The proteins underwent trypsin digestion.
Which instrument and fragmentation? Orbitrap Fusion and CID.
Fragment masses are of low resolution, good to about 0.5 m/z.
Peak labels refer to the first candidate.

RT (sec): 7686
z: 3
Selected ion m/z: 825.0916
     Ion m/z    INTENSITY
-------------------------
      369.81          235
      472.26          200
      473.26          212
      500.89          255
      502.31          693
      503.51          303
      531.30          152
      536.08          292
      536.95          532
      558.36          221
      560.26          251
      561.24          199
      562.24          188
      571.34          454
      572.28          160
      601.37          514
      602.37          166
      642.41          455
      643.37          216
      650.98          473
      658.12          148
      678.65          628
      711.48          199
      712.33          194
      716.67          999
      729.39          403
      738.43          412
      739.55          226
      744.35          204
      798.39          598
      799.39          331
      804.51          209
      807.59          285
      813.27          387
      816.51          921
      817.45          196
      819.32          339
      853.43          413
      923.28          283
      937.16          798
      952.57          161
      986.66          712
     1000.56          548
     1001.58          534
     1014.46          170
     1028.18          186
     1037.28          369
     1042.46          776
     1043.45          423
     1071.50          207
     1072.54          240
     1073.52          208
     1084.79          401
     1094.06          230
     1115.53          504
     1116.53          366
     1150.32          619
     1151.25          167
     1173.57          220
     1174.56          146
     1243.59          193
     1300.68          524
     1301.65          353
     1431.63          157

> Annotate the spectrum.
y4 = 502.31; y5 +V = 601.37; y6 +H = 738.43; y6++ = 369.81; y7 +D = 853.43; y8 +F = 1000.56; y8++ = 500.89; y9 +D = 1115.53; y9++ = 558.36; y10 +Q = 1243.59; y11 +G = 1300.68; y11++ = 650.98; y12 +M = 1431.63; y12++ = 716.67; b2 +[TMT6plex]-EL = 472.26; b3 +V = 571.34; b4 +A = 642.41; b5 +S = 729.39; b6 +S = 816.51; b8 +PE = 1042.46; b9 +M = 1173.57; b15++ = 937.16; b16++ +V = 986.66; b17++ +T = 1037.28; b19++ +LL = 1150.32; b5-H2O = 711.48; b6-H2O = 798.39; b17-H2O++ = 1028.18; parent-H2O+++ = 819.32; b3 isotope = 572.28; y5 isotope = 602.37; b4 isotope = 643.37; y6 isotope = 739.55; b6-H2O isotope = 799.39; b6 isotope = 817.45; b8 isotope = 1043.45; y9 isotope = 1116.53; b9 isotope = 1174.56; y11 isotope = 1301.65

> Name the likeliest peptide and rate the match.
[TMT6plex]-ELVASSPEMGQDFDHVTLLR [secure]